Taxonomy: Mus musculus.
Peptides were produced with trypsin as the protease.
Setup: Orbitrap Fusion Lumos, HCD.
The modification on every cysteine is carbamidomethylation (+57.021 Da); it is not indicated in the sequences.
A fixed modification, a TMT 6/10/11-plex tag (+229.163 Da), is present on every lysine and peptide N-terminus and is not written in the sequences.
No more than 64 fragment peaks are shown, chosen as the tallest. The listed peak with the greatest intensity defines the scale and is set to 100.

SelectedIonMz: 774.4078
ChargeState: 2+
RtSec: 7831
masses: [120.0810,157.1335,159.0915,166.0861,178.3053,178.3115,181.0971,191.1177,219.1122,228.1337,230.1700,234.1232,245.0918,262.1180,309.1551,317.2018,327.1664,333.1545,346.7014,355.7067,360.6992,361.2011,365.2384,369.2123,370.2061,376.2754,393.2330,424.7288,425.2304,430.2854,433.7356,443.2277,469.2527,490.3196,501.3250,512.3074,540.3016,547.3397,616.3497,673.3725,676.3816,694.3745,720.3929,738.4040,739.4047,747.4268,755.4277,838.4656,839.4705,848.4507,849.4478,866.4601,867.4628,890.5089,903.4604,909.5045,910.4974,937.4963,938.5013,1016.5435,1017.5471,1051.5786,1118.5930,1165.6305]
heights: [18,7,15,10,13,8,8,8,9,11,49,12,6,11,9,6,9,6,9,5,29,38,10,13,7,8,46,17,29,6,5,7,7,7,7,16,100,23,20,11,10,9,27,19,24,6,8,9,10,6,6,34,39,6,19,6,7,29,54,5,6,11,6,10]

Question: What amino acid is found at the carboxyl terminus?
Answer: That is phenylalanine (F).

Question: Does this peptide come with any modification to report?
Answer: None.

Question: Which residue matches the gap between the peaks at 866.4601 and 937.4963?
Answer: Delta = 71.0362; match: alanine (A) (residue mass 71.0371).

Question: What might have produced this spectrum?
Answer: YFPTQALNFAF - confident, 99%

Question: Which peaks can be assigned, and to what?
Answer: 120.08 = imm(F), 166.09 = y1, 219.11 = y2-H2O, 230.17 = whole tag, 309.16 = int PTQ-H2O, 327.17 = int PTQ, 333.15 = int NFA, 365.24 = a1, 393.23 = b1, 512.31 = a2, 540.30 = b2, 720.39 = b4-H2O, 738.40 = b4, 838.47 = a5, 839.47 = a5 isotope, 848.45 = b5-H2O, 866.46 = b5, 909.50 = a6, 937.50 = b6

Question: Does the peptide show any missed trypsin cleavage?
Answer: No.

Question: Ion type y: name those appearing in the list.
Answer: y1.

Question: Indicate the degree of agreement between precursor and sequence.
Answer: The mass error is -0.8 ppm, as the calculated m/z is 774.4084.